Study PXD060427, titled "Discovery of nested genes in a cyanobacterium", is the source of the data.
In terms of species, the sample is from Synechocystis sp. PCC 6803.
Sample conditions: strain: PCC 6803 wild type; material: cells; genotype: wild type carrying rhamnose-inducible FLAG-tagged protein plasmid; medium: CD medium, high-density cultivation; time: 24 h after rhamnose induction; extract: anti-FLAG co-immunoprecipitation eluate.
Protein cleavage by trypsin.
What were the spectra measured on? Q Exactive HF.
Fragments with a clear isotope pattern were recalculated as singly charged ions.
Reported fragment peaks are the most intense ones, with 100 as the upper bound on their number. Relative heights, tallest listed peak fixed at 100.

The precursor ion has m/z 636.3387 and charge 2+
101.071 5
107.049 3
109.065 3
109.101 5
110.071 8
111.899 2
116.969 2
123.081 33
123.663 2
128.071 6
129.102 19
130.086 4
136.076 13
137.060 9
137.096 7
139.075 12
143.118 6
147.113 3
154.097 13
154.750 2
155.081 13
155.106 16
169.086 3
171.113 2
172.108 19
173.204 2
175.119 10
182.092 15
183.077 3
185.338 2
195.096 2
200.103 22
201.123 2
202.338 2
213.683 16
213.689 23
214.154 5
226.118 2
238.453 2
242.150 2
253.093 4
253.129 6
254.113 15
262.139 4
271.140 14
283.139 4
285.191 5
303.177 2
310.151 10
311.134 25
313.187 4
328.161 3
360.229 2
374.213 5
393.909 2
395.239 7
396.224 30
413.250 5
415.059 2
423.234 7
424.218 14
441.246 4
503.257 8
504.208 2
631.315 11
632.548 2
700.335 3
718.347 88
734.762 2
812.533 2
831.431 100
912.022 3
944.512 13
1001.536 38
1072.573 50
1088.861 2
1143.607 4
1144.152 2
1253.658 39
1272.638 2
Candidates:
#1 QAAGIISQEAQR (99%)
Theoretical neutral mass: 1270.6630 Da
Precursor error: -0.1 ppm
Matched intensity: 60%
Bonds covered: 11 of 11
Species: Synechocystis sp.
Observed mass: 1270.663 Da
Explained peaks: {"101.071": "a1", "143.118": "int. GI-CO", "171.113": "int. GI", "172.108": "a2", "175.119": "y1", "182.092": "b2-H2O", "183.077": "b2-NH3", "200.103": "b2", "201.123": "int. IS", "242.150": "int. AGI", "253.129": "b3-H2O", "254.113": "b3-NH3", "271.140": "b3", "303.177": "y2", "310.151": "b4-H2O", "311.134": "b4-NH3", "313.187": "int. AAGI", "328.161": "b4", "374.213": "y3", "413.250": "a5", "423.234": "b5-H2O", "424.218": "b5-NH3", "441.246": "b5", "503.257": "y4", "631.315": "y5", "700.335": "y6-H2O", "718.347": "y6", "831.431": "y7", "944.512": "y8", "1001.536": "y9", "1072.573": "y10", "1143.607": "y11"}